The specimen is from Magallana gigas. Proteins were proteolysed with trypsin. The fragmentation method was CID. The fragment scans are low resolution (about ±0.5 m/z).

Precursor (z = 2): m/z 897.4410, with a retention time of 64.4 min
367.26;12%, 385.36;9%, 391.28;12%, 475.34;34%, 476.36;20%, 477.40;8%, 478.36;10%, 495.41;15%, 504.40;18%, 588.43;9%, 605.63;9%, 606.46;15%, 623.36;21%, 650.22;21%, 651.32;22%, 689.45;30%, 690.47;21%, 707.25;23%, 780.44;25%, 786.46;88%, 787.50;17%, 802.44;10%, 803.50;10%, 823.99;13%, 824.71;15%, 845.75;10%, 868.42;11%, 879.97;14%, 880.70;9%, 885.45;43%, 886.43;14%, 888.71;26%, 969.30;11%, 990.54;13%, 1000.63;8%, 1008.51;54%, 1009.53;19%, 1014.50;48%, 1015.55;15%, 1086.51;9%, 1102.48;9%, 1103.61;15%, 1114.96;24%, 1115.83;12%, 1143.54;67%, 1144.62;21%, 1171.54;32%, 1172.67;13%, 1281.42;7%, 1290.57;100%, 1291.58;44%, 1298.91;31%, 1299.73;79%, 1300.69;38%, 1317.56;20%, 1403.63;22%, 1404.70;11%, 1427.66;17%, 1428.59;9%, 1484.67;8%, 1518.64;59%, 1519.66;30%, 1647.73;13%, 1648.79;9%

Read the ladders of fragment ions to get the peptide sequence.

The precursor appears at m/z 897.4410 with charge 2+; its neutral mass is 1792.867 Da.

Starting from water plus a proton (19.018), the y series reads from the C-terminus:
y ion 367.26: +348.24 = a gap that this step does not resolve
y ion 495.41: +128.15 = K/Q
y ion 623.36: +127.95 = K/Q
y ion 786.46: +163.10 = Y
y ion 885.45: +98.99 = V
y ion 1014.50: +129.05 = E
y ion 1143.54: +129.04 = E
y ion 1290.57: +147.03 = F
y ion 1403.63: +113.06 = L/I
y ion 1518.64: +115.01 = D
Last y ion to MH+: 275.23 = a gap consistent with F + K/Q, or K/Q + M(+15.99)

b series, N-terminal end first, starting from the mass of a proton (1.007):
b ion 391.28: +390.27 = a gap that this step does not resolve
b ion 504.40: +113.12 = L/I
b ion 651.32: +146.92 = F
b ion 780.44: +129.12 = E
b ion 1008.51: +228.07 = a gap consistent with D + L/I, or E + V, or M + P, or N + N
b ion 1171.54: +163.03 = Y
b ion 1299.73: +128.19 = K/Q
b ion 1427.66: +127.93 = K/Q
b ion 1484.67: +57.01 = G
b ion 1647.73: +163.06 = Y
From the end of the b ladder to the whole peptide (MH+, less water): 128.13 = K/Q

Sequence with mass gaps: [275.23 Da]DLFEEVY(K/Q)(K/Q)GY(K/Q). I and L are not distinguished.

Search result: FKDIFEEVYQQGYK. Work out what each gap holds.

FK accounts for the 275.23 gap (calc. 275.163).
Calculated mass 1792.867 Da; observed 1792.867 Da.

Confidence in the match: confident
Peak identities:
m/z 367.26: y(3)
m/z 495.41: y(4)
m/z 623.36: y(5)
m/z 786.46: y(6)
m/z 885.45: y(7)
m/z 1014.50: y(8)
m/z 1143.54: y(9)
m/z 1290.57: y(10)
m/z 1403.63: y(11)
m/z 1518.64: y(12)
m/z 823.99: y(13)++
m/z 391.28: b(3)
m/z 504.40: b(4)
m/z 651.32: b(5)
m/z 780.44: b(6)
m/z 1008.51: b(8)
m/z 1171.54: b(9)
m/z 1299.73: b(10)
m/z 1427.66: b(11)
m/z 1484.67: b(12)
m/z 1647.73: b(13)
m/z 868.42: y(7)-NH3
m/z 990.54: b(8)-H2O
m/z 1281.42: b(10)-H2O
m/z 888.71: parent-H2O++
m/z 787.50: y(6) 13C
m/z 886.43: y(7) 13C
m/z 1009.53: b(8) 13C
m/z 1015.55: y(8) 13C
m/z 1144.62: y(9) 13C
m/z 1172.67: b(9) 13C
m/z 1291.58: y(10) 13C
m/z 1300.69: b(10) 13C
m/z 1404.70: y(11) 13C
m/z 1428.59: b(11) 13C
m/z 1519.66: y(12) 13C
m/z 1648.79: b(13) 13C